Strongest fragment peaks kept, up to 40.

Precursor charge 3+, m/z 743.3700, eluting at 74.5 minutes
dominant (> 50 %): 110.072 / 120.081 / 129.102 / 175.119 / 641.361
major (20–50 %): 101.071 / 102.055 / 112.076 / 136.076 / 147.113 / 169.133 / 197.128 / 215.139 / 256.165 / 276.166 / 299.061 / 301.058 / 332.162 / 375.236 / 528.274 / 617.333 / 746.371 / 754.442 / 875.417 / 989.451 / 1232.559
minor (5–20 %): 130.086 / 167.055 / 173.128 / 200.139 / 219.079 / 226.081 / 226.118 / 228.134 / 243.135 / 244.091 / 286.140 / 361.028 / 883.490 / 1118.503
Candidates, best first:
#1 NKDVAIIELNENEENQVTR [0.90]
Chemical formula: C92H154N28O36
Calculated mass: 2227.1081 Da
Share of listed intensity explained: 41%
Cleavages seen: 13 of 18
From protein: Bromodomain adjacent to zinc finger domain protein 2B (BAZ2B, Q9UIF8)
Position in protein: 1762-1780
Order not shown by the fragments: N1-A5, N15-Q16
Marked peaks:
101.071: imm. Q
102.055: imm. E
175.119: y1
226.118: b2-NH3
276.166: y2
286.140: internal-DVA
375.236: y3
528.274: b5
617.333: y5
641.361: b6
746.371: y6
754.442: b7
875.417: y7
883.490: b8
989.451: y8
1118.503: y9
1232.559: y10

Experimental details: The sample comes from Homo sapiens. Conditions of this sample: material: peripheral blood mononuclear cells; treatment: untreated control; extract: nuclear proteins; method: Q Exactive LC-MS/MS. Digest: trypsin. Precursors were fragmented using HCD.